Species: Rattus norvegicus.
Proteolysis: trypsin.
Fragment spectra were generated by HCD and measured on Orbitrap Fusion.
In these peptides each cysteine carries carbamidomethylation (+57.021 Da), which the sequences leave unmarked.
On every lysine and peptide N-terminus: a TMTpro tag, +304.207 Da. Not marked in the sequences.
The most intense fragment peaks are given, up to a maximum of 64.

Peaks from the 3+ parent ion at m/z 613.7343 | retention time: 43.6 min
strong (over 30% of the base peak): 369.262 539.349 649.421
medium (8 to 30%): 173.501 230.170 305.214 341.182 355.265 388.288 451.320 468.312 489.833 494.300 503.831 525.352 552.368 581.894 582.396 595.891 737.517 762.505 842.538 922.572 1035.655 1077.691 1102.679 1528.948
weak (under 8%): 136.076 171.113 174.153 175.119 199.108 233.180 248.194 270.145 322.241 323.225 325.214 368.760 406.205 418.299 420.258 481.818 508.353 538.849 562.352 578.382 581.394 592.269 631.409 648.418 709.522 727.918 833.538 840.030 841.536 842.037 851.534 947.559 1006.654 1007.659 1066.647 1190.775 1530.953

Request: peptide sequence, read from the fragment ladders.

The precursor m/z of 613.7343 at charge 3+ translates to a neutral mass of 1838.181 Da.

The y series goes from the C-terminus, and its starting value is water plus a proton (19.018):
y1 451.320: +432.302 = K(+304.21)
y2 552.368: +101.048 = T
y3 649.421: +97.053 = P
y4 762.505: +113.084 = L/I
y5 833.538: +71.033 = A
y? 1102.679: +269.141 = a gap that this step does not resolve
Step from the last y ion to MH+: 736.51 = K(+304.21) with the terminal +304.21

b ions in order from the N-terminus, measured from a proton (1.007):
b1 737.517: +736.510 = K(+304.21) with the terminal +304.21
b? 1006.654: +269.137 = a gap that this step does not resolve
b? 1077.691: +71.037 = A
b? 1190.775: +113.084 = L/I
Interval from the last b ion to the full peptide (MH+ less H2O): 630.40 = a gap that this step does not resolve

The steps fix K[gap 269.137]ALPTK, where a mass stands for residues that they leave open. Each L may be isoleucine.

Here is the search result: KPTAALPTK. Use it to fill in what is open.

The gap of 269.137 is PTA, calculated 269.138.
Peptide mass: 1838.181 Da (calculated).

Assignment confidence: 99%
Peak assignments:
internal PT-CO: 171.113
internal PT: 199.108
internal PTA: 270.145
intact tag: 305.214
y3(2+): 325.214
internal PTAA: 341.182
b1(2+): 369.262
y1: 451.320
b3(2+): 468.312
b4(2+): 503.831
b5(2+): 539.349
y2: 552.368
b6(2+): 595.891
y3-H2O: 631.409
y3: 649.421
a1: 709.522
b1: 737.517
y4: 762.505
y5: 833.538
b4: 1006.654
b5: 1077.691
y8: 1102.679
b6: 1190.775